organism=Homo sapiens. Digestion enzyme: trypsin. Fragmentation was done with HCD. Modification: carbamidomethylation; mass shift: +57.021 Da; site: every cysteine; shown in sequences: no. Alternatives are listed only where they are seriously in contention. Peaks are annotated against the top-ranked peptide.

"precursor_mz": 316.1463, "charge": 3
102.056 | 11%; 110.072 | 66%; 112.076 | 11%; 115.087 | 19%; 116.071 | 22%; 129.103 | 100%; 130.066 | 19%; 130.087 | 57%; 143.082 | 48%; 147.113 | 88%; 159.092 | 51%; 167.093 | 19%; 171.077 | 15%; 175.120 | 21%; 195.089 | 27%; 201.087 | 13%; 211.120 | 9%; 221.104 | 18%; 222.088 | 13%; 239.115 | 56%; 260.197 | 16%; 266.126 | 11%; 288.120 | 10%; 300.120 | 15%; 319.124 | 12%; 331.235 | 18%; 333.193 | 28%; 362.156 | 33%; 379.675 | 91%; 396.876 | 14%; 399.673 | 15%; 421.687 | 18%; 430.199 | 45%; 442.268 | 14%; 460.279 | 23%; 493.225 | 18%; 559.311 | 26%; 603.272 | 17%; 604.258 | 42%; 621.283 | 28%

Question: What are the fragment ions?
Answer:
147.11 y1
333.19 y2
493.23 y3
621.28 y4
379.68 y5++
430.20 y6++
129.10 y1-H2O
130.09 y1-NH3
603.27 y4-H2O
604.26 y4-NH3
421.69 y6-NH3++
171.08 b2-H2O
211.12 internal TH-CO
221.10 internal TH-H2O
239.12 internal TH
266.13 internal HQ
110.07 imm H
159.09 imm W

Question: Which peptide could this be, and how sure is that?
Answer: STHQCWK
Posterior probability: 0.99

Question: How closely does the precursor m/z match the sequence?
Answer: m/z (calc) = 316.1448; error = +4.6 ppm.

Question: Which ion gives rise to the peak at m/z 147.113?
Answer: Peak at m/z 147.113, assigned y1: the last residue (K), charge 1+.

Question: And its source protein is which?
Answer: Inorganic pyrophosphatase 2, mitochondrial (PPA2, Q9H2U2), residues 270 to 276.